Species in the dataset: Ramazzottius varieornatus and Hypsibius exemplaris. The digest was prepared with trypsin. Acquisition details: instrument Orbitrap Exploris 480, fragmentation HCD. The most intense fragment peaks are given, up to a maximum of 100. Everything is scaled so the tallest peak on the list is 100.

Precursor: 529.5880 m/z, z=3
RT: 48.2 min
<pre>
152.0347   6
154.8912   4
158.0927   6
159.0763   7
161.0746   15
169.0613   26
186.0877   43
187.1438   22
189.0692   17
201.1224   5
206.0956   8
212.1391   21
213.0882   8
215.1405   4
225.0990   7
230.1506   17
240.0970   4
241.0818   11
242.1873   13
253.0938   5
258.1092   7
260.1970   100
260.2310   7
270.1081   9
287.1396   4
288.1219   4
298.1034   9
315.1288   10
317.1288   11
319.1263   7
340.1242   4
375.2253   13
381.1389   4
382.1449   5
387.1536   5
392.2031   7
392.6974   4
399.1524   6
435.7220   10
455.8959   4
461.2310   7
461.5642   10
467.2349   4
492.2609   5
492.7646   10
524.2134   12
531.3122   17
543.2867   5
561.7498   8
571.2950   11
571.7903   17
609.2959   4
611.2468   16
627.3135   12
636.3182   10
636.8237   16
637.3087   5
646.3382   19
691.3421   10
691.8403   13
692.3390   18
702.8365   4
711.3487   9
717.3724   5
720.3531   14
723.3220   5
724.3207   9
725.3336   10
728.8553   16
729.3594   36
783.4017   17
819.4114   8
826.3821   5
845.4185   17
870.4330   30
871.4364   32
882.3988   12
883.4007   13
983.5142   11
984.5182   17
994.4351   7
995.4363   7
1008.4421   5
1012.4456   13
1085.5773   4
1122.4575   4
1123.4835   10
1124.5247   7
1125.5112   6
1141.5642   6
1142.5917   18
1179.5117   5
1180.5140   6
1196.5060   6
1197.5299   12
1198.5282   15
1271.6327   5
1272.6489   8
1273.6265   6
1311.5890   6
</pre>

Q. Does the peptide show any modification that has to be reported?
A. No modification to report.

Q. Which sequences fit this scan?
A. MGQEGTLSHDGVDLK, probability 99%

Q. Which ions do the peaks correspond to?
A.
260.1970,y2
871.4364,y8 iso1
870.4330,y8
646.3382,y6
692.3390,y13-NH3++ iso2
189.0692,b2
783.4017,y7
531.3122,y5
161.0746,a2
375.2253,y3
242.1873,y2-H2O
691.8403,y13-NH3++ iso1
627.3135,y12-NH3++
983.5142,y9
571.2950,y11++
317.1288,b3
435.7220,y8++
691.3421,y13-NH3++
315.1288,internal GQE
392.2031,y7++
387.1536,internal DGVD
492.2609,y9++
340.1242,internal SHD

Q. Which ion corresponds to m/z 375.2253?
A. That peak, m/z 375.2253, is y3: the last 3 residues (DLK), charge 1+.

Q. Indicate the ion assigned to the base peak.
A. Ion y2 is the peak at m/z 260.1970: the last 2 residues (LK), charge 1+.

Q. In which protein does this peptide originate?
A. SAHS4 (RvY_02365-1, A0A1D1UN89, Ramazzottius varieornatus), residues 103 to 117.